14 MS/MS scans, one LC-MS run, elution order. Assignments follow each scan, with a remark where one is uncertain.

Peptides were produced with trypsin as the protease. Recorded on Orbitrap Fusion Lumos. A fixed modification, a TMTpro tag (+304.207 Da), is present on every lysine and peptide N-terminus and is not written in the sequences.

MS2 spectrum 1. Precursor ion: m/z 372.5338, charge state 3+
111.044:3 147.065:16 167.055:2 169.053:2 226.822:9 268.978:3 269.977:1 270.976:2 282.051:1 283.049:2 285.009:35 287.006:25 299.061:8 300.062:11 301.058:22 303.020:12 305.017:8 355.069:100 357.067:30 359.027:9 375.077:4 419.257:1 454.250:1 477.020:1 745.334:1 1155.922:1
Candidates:
1. NENHAAR, 0.45
2. none of these, 0.55
Peaks accounted for: 419.257: b1 | 454.250: y4

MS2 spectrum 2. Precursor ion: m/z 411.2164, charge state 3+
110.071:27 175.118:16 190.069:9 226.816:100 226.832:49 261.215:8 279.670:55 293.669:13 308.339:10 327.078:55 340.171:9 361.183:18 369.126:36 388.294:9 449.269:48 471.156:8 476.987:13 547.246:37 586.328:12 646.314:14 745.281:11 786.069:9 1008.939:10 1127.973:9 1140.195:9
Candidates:
1. GSHVADADR, 0.90
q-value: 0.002
Peaks accounted for: 449.269: b2 | 547.246: y5 | 110.071: immonium H | 361.183: y3 | 175.118: y1 | 646.314: y6 | 293.669: b3^2 | 586.328: b3

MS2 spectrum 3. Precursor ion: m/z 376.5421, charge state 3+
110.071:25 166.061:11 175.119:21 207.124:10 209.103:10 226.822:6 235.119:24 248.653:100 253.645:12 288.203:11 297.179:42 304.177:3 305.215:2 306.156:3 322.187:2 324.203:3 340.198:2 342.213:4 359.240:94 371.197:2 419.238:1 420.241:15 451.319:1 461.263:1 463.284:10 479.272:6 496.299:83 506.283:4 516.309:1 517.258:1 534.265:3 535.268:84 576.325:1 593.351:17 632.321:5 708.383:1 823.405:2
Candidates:
1. DDPHALR, 0.99
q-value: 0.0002
Peaks accounted for: 248.653: y4^2 | 359.240: y3 | 535.268: b2 | 496.299: y4 | 297.179: y5^2 | 110.071: immonium H | 235.119: int. PH | 175.119: y1 | 593.351: y5 | 420.241: b1 | 288.203: y2 | 207.124: int. PH-CO | 209.103: int. HA | 479.272: y4-NH3 | 632.321: b3 | 342.213: y3-NH3 | 306.156: int. PHA | 305.215: cleaved tag | 322.187: int. HAL | 576.325: y5-NH3 | 517.258: b2-H2O | 419.238: int. PHAL | 708.383: y6

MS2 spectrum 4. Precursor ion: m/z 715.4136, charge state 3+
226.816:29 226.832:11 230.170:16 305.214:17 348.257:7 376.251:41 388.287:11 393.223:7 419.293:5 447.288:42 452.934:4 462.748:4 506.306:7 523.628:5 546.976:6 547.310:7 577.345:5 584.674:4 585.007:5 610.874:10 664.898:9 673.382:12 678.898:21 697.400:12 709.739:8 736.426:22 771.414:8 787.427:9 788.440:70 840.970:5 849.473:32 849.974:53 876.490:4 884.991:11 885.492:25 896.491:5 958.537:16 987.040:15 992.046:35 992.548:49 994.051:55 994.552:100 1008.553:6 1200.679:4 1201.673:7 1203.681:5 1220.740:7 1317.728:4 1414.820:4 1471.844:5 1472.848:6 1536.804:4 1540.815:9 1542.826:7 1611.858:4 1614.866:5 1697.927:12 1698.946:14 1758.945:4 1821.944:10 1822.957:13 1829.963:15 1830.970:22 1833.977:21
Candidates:
1. AAPEGGHKPNALFAR, 0.99
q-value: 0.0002
Peaks accounted for: 788.440: y7 | 849.974: y13^2 M+1 | 447.288: b2 | 376.251: b1 | 849.473: y13^2 | 736.426: y11^2 | 678.898: b8^2 | 305.214: cleaved tag | 673.382: b4 | 1697.927: y13 | 884.991: y14^2 | 610.874: y8^2 | 787.427: b6 | 709.739: p-NH3^3 | 771.414: y7-NH3 | 1220.740: y8 | 393.223: y3 | 348.257: a1 | 506.306: y4 | 1472.848: y11 M+1 | 577.345: y5 | 1471.844: y11 | 419.293: a2 | 1414.820: y10 | 462.748: b7^2

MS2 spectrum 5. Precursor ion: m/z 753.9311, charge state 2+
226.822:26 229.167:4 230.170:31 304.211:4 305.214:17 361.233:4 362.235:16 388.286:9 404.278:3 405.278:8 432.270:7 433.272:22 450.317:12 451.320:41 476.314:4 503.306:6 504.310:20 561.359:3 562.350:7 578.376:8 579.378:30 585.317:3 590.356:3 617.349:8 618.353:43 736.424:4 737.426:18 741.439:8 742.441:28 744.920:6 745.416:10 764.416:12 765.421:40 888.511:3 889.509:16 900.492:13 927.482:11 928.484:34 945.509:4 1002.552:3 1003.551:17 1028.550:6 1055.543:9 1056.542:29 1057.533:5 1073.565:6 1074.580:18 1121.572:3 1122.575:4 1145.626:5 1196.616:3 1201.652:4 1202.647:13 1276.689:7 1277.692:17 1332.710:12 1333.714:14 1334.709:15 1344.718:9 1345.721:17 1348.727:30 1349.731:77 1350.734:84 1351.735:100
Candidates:
1. GAANFYQK, 0.99
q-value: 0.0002
Peaks accounted for: 618.353: b4 | 451.320: y1 | 765.421: b5 | 928.484: b6 | 579.378: y2 | 1056.542: b7 | 742.441: y3 | 433.272: b2 | 504.310: b3 | 1074.580: y6 | 737.426: a5 | 305.214: cleaved tag | 1003.551: y5 | 362.235: b1 | 889.509: y4 | 900.492: a6 | 745.416: p-NH3^2 | 405.278: a2 | 562.350: y2-NH3 | 744.920: p-H2O^2 | 1028.550: a7 | 1145.626: y7 | 476.314: a3 | 590.356: a4

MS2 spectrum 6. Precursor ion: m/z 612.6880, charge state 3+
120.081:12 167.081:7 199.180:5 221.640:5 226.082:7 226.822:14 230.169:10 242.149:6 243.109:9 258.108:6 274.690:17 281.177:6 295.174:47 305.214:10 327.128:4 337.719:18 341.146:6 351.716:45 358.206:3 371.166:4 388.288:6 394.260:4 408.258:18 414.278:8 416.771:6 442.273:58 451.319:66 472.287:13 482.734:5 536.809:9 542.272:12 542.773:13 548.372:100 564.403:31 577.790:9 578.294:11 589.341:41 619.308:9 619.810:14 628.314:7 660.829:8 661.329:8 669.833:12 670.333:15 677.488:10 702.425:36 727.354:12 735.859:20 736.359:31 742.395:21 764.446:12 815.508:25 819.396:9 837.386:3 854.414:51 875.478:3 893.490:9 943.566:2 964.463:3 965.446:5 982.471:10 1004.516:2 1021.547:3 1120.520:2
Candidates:
1. HFLLQESEPK, 0.99
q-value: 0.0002
Peaks accounted for: 548.372: y2 | 451.319: y1 | 442.273: b1 | 295.174: b2^2 | 351.716: b3^2 | 589.341: b2 | 702.425: b3 | 815.508: b4 | 408.258: b4^2 | 274.690: y2^2 | 472.287: b5^2 | 764.446: y4 | 120.081: immonium F | 305.214: cleaved tag | 536.809: b6^2 | 893.490: y5 | 414.278: a1 | 258.108: int. QE | 242.149: int. LQ | 221.640: b1^2 | 1021.547: y6 | 875.478: y5-H2O | 943.566: b5 | 1004.516: y6-NH3

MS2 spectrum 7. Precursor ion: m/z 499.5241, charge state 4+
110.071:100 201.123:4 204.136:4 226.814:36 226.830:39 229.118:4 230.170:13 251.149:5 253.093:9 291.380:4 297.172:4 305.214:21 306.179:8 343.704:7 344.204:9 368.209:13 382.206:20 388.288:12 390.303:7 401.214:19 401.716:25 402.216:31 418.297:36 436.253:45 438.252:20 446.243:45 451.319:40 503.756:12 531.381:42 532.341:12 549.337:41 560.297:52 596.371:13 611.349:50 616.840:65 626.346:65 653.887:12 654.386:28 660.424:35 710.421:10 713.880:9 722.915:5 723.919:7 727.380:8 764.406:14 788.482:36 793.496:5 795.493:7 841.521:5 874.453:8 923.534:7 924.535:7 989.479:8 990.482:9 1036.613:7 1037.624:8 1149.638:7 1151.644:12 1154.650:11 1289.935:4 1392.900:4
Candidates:
1. YTGHLIDFNVRAER, 0.95
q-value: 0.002
Peaks accounted for: 110.071: immonium H | 616.840: y10^2 | 626.346: b3 | 560.297: y9^2 | 446.243: y7^2 | 305.214: cleaved tag | 382.206: b4^2 | 764.406: y13^2 | 503.756: y8^2 | 990.482: y8-NH3 M+1 | 713.880: y12^2 | 989.479: y8-NH3 | 727.380: y6-NH3 | 874.453: y7-NH3

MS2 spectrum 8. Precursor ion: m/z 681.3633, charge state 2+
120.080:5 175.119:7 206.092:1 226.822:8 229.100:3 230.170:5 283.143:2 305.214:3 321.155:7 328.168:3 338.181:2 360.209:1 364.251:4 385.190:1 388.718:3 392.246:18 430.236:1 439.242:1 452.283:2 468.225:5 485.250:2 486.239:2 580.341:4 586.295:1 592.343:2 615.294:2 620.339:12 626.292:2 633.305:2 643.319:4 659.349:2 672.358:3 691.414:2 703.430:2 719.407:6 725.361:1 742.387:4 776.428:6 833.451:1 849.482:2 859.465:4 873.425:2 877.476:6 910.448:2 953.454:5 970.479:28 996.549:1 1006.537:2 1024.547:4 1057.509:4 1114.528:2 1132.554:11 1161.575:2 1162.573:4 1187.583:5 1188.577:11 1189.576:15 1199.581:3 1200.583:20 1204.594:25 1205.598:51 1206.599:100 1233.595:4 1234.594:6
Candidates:
1. SPMVGTFYR, 0.99
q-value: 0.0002
Peaks accounted for: 970.479: y8 | 392.246: b1 | 620.339: b3 | 175.119: y1 | 321.155: y2-NH3 | 877.476: b6 | 719.407: b4 | 776.428: b5 | 120.080: immonium F | 468.225: y3-NH3 | 953.454: y8-NH3 | 364.251: a1 | 859.465: b6-H2O | 643.319: y5 | 1024.547: b7 | 742.387: y6 | 305.214: cleaved tag | 328.168: int. PMV | 672.358: p-H2O^2 | 592.343: a3 | 338.181: y2 | 1006.537: b7-H2O | 691.414: a4 | 626.292: y5-NH3 | 633.305: int. PMVGTF | 873.425: y7 | 485.250: y3 | 486.239: int. PMVGT | 849.482: a6 | 385.190: int. PMVG | 586.295: y4 | 996.549: a7 | 725.361: y6-NH3

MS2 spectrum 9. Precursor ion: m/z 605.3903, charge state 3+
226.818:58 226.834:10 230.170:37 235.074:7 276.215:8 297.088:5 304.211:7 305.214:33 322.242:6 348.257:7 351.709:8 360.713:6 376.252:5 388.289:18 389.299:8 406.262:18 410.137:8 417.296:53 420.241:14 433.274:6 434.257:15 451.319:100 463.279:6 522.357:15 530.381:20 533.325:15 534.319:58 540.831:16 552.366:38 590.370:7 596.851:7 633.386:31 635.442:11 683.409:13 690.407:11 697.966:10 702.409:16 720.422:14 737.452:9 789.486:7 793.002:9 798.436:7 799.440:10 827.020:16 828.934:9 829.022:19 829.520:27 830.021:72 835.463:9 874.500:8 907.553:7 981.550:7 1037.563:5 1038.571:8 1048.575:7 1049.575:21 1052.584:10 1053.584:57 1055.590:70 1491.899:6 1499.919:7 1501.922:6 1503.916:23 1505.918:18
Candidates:
1. DVKEVLAK, 0.70
2. none of these, 0.30
Peaks accounted for: 451.319: y1 | 305.214: cleaved tag | 540.831: b4^2 | 522.357: y2 | 420.241: b1 | 635.442: y3 | 697.966: y7^2 | 590.370: b5^2
Likely also present: TQVSM(ox)FDMTK/3 at m/z 604.66, with 534.319: b2 | 552.366: y2 | 633.386: b3 | 683.409: y3 | 720.422: b4 | 798.436: y4

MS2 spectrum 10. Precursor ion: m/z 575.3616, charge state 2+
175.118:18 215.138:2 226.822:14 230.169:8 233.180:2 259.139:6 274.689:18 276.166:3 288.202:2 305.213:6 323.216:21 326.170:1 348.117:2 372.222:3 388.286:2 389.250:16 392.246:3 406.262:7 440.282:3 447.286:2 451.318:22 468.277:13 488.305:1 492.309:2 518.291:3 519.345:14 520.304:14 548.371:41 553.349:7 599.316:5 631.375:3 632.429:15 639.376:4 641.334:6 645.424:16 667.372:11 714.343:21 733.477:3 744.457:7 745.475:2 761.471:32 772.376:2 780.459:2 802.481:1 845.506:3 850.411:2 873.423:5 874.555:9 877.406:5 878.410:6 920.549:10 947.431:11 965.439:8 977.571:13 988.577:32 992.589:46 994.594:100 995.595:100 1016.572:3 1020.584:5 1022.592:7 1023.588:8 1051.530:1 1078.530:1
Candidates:
1. TLLELTR, 0.90
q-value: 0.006
Peaks accounted for: 761.471: b4 | 175.118: y1 | 389.250: y3 | 632.429: b3 | 519.345: b2 | 874.555: b5 | 406.262: b1 | 744.457: y6 | 259.139: y2-NH3 | 305.213: cleaved tag | 733.477: a4 | 518.291: y4 | 631.375: y5 | 372.222: y3-NH3 | 276.166: y2

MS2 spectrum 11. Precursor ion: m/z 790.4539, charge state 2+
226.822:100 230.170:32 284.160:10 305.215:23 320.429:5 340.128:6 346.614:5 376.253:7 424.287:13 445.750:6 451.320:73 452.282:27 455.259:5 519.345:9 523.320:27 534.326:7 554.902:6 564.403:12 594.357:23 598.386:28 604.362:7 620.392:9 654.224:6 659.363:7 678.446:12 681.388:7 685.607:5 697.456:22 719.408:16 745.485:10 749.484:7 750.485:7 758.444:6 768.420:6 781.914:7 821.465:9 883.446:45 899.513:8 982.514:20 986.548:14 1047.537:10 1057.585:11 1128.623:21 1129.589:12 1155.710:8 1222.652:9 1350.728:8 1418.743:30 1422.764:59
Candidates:
1. FAASSDVFK, 0.99
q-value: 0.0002
Peaks accounted for: 451.320: y1 | 883.446: b6 | 598.386: y2 | 452.282: b1 | 523.320: b2 | 594.357: b3 | 305.215: cleaved tag | 697.456: y3 | 1128.623: y8 | 982.514: b7 | 986.548: y6 | 424.287: a1 | 1129.589: b8 | 1057.585: y7 | 899.513: y5 | 681.388: b4 | 768.420: b5

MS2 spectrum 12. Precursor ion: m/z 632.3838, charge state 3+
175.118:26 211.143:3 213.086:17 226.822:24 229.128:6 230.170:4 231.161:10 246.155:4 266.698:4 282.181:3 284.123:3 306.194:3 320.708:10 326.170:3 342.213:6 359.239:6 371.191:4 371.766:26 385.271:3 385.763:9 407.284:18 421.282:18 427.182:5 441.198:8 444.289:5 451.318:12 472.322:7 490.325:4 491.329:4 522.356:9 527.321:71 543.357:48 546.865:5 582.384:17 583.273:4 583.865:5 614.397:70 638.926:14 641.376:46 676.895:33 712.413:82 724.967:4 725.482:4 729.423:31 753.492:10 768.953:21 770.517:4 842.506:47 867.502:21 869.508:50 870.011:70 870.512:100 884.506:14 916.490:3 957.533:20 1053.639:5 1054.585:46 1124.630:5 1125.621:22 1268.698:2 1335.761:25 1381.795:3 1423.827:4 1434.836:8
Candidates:
1. RVPLAPDIDAAIIAR, 0.99
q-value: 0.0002
Peaks accounted for: 712.413: b11^2 | 527.321: b7^2 | 614.397: y6 | 543.357: y5 | 842.506: y8 | 641.376: b9^2 | 1054.585: y10 | 676.895: b10^2 | 729.423: y7 | 175.118: y1 | 1335.761: y13 | 1125.621: y11 | 768.953: b12^2 | 957.533: y9 | 421.282: b5^2 | 213.086: int. PD | 320.708: b3-NH3^2 | 753.492: b4-NH3 | 231.161: b1^2 | 385.763: b4^2 | 441.198: int. PDID | 1434.836: y14 | 472.322: y4 | 359.239: y3 | 342.213: y3-NH3 | 229.128: y2-NH3 | 1053.639: b7 | 583.865: b8^2 | 371.191: int. IDAA | 770.517: b4 | 246.155: y2 | 583.273: int. PDIDAA | 1423.827: b11 | 282.181: int. PLA | 326.170: int. PDI | 284.123: int. APD | 211.143: int. PL

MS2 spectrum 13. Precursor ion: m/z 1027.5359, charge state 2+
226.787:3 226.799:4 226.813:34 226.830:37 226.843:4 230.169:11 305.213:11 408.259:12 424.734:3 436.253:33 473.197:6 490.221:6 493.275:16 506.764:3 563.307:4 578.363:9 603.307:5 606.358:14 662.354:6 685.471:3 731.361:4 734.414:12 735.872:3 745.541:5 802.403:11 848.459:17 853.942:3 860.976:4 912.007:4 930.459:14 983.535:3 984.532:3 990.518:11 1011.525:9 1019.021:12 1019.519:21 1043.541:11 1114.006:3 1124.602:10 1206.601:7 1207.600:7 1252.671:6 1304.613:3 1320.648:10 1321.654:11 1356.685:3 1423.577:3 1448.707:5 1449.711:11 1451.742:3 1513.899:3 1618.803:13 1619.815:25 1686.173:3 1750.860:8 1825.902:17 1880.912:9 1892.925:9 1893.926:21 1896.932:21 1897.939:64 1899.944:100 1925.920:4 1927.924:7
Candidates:
1. MGLQNYLQAQIREEG, 0.99
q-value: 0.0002
Peaks accounted for: 436.253: b1 | 1619.815: y14 M+1 | 1019.519: p-NH3^2 M+1 | 848.459: b5 | 493.275: b2 | 930.459: y8 | 606.358: b3 | 1618.803: y14 | 1019.021: p-NH3^2 | 408.259: a1 | 734.414: b4 | 1321.654: y11 M+1 | 305.213: cleaved tag | 1043.541: y9 | 802.403: y7 | 1124.602: b7 | 1320.648: y11 | 578.363: a3 | 1011.525: b6 | 1207.600: y10 M+1 | 1206.601: y10 | 490.221: y4 | 1252.671: b8 | 473.197: y4-NH3 | 1448.707: y12 | 603.307: y5 | 731.361: y6 | 860.976: b12^2 | 1451.742: b10

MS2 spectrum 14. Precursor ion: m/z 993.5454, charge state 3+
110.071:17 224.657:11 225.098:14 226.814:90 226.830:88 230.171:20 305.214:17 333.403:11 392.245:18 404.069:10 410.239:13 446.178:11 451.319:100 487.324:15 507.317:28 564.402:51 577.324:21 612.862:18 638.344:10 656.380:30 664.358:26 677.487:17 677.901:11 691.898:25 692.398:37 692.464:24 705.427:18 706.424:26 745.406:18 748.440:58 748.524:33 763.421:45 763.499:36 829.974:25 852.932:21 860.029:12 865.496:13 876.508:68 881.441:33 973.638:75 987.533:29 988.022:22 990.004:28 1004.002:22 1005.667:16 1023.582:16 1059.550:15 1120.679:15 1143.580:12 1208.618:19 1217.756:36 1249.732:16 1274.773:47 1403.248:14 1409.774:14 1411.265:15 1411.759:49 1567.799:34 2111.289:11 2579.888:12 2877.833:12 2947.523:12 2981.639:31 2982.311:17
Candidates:
1. SGQSVIFNESVDHGPFPLAQLK, 0.99
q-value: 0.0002
Peaks accounted for: 451.319: y1 | 973.638: y6 | 876.508: b6 | 564.402: y2 | 1274.773: y9 | 763.421: b5 | 763.499: y4 | 1217.756: y8 | 1567.799: b12 | 881.441: b14^2 | 987.533: p-H2O^3 | 706.424: y10^2 | 664.358: b4 | 692.464: y3 | 852.932: b13^2 | 577.324: b3 | 745.406: b5-H2O | 392.245: b1 | 110.071: immonium H | 305.214: cleaved tag | 1023.582: b7 | 487.324: y6^2 | 410.239: int. PLAQ